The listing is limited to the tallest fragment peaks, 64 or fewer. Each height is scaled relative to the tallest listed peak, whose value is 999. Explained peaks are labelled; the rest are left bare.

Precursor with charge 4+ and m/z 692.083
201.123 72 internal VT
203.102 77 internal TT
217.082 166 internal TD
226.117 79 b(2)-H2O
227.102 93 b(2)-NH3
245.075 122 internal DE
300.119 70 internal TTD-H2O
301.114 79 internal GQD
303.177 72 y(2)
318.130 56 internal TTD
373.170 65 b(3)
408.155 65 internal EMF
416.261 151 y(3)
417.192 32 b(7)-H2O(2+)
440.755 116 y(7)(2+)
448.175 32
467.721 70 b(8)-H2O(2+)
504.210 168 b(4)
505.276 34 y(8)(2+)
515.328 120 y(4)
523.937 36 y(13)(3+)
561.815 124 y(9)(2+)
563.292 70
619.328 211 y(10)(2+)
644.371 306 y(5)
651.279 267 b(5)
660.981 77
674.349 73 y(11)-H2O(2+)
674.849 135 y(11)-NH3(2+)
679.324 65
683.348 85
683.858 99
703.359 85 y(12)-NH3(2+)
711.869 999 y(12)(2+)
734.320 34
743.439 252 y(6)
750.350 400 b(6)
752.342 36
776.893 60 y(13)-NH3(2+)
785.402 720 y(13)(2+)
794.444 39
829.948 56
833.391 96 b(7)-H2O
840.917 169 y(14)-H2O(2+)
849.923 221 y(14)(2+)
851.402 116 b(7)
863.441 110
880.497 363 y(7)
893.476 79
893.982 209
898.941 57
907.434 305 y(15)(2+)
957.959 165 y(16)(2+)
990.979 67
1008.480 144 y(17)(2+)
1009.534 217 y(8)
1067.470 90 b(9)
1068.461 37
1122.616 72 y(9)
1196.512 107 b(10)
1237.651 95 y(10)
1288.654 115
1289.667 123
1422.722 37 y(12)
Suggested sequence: DKEMFVTTDEFGQDLEHVEVLQR, almost certain
Calculated mass: 2764.3014 Da
Cleavages seen: 18 of 22
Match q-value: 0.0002

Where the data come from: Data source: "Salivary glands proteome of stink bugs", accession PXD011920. Conditions of this sample: material: salivary glands (mature females); extract: soluble protein, trypsin digest. Proteolysis: trypsin. Instrument used: Q Exactive Plus.